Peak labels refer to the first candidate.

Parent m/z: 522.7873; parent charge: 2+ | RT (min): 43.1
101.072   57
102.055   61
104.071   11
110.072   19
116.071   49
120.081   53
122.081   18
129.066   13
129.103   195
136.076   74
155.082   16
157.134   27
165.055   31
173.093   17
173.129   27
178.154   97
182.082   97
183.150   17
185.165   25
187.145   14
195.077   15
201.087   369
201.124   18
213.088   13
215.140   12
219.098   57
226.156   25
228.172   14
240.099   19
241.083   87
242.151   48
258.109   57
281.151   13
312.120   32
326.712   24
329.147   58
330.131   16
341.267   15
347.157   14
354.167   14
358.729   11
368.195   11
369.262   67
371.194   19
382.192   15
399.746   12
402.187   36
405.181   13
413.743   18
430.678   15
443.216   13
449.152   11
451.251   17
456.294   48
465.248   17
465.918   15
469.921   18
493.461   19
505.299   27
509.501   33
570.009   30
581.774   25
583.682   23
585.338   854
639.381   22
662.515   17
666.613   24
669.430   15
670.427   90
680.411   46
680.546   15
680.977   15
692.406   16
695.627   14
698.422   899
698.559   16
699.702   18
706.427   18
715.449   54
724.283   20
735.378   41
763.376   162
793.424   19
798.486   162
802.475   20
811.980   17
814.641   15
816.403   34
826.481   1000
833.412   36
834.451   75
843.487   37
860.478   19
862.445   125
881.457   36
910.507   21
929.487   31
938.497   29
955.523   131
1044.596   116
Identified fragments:
* 219.10 = y2 +EA
* 347.16 = y3 +Q
* 369.26 = b3 +RVI
* 456.29 = b4 +S
* 585.34 = b5 +E
* 698.42 = b6 +L
* 826.48 = b7 +Q
* 413.74 = b7^2+
* 955.52 = b8 +E
* 201.09 = y2-18
* 329.15 = y3-18
* 330.13 = y3-17
* 443.22 = y4-17
* 680.41 = b6-18
* 938.50 = b8-17
* 341.27 = a3
* 670.43 = a6
* 798.49 = a7
* 173.13 = internal IS-28
* 201.12 = internal IS
* 240.10 = internal QE-18
* 242.15 = internal LQ
* 258.11 = internal QE
* 371.19 = internal ELQ
* 101.07 = imm. Q
* 102.06 = imm. E
Suggested sequence: RVISELQEA
Assignment confidence: 99%
PTMs: none
Bond coverage: 6 of 8
Stretches of unproven order: R1-I3

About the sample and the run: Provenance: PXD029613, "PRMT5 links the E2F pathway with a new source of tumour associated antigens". The sample under study is from Homo sapiens. Sample details: strain: HCT116; material: colon cancer cells. The experiment did not involve protease digestion of the sample. Mass spectrometer: Orbitrap Fusion Lumos.